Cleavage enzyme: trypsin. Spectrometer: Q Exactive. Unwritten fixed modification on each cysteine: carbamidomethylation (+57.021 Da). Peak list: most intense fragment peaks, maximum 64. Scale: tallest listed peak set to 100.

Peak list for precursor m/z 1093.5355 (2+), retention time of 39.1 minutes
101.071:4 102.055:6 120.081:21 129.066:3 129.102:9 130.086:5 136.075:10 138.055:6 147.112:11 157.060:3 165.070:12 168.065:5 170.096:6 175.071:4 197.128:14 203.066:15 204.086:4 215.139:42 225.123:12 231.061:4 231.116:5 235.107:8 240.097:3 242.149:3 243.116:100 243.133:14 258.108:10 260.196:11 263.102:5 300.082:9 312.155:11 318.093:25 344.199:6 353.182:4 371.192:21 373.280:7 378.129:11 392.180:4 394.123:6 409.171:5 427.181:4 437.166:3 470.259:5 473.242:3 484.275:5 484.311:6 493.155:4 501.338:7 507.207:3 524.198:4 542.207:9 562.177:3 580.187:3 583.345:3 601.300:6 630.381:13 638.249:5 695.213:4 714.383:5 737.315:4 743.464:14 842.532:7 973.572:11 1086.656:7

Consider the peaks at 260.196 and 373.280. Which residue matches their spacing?
The interval measures 113.084 and matches leucine or isoleucine (L/I), residue mass 113.084.

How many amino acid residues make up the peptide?
18 residues in total.

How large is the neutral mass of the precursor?
2185.056 Da, from (m/z − 1.00728) × 2.

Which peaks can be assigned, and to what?
147.112 -> y1+; 260.196 -> y2+; 373.280 -> y3+; 501.338 -> y4+; 630.381 -> y5+; 743.464 -> y6+; 842.532 -> y7+; 973.572 -> y8+; 1086.656 -> y9+; 243.133 -> b2+; 129.102 -> y1-H2O+; 130.086 -> y1-NH3+; 484.311 -> y4-NH3+; 225.123 -> b2-H2O+; 312.155 -> b3-H2O+; 427.181 -> b4-H2O+; 542.207 -> b5-H2O+; 102.055 -> a1+; 215.139 -> a2+; 300.082 -> SDD-H2O internal; 318.093 -> SDD internal; 344.199 -> IMV internal; 353.182 -> IEQ-H2O internal; 371.192 -> IEQ internal; 378.129 -> DDF internal; 392.180 -> DYI internal; 394.123 -> DDY internal; 470.259 -> VIEQ internal; 473.242 -> MVIE internal; 484.275 -> IEQI internal; 493.155 -> DDFD internal; 507.207 -> DDYI internal; 101.071 -> imm. Q; 120.081 -> imm. F; 136.075 -> imm. Y

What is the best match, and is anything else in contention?
  ELSDDFDDYIMVIEQIIK [99%]